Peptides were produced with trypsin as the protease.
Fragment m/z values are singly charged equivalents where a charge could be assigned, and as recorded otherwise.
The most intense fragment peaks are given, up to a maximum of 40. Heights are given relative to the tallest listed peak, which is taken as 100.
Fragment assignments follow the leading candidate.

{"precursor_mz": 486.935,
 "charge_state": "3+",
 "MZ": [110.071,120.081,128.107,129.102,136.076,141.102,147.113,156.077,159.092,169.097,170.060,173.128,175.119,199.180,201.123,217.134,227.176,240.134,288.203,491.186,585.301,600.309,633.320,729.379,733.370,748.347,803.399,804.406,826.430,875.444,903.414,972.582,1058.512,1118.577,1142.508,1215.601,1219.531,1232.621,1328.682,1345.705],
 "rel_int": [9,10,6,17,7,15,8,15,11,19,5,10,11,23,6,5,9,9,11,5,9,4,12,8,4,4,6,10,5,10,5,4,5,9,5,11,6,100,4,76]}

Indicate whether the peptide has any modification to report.
Yes, the following: deamidation on N7.

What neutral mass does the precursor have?
1457.783 Da. Working: subtract the proton mass 1.00728 from the m/z, then multiply by 3.

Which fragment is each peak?
y1: 175.119
y2: 288.203
y5: 633.320
y6: 748.347
y9: 1118.577
y10: 1232.621
y11: 1345.705
b2: 227.176
y10-NH3: 1215.601
y11-NH3: 1328.682
a2: 199.180

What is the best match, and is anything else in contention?
ILNTIRN[Deamidated]SEELR (secure, 98%)

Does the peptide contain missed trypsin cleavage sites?
Missed cleavage count: 1; located after R6.

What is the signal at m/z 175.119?
Ion y1 is the peak at m/z 175.119: the last residue (R), charge 1+.

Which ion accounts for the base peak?
m/z 1232.621 represents y10, namely the last 10 residues (NTIRNSEELR), charge 1+.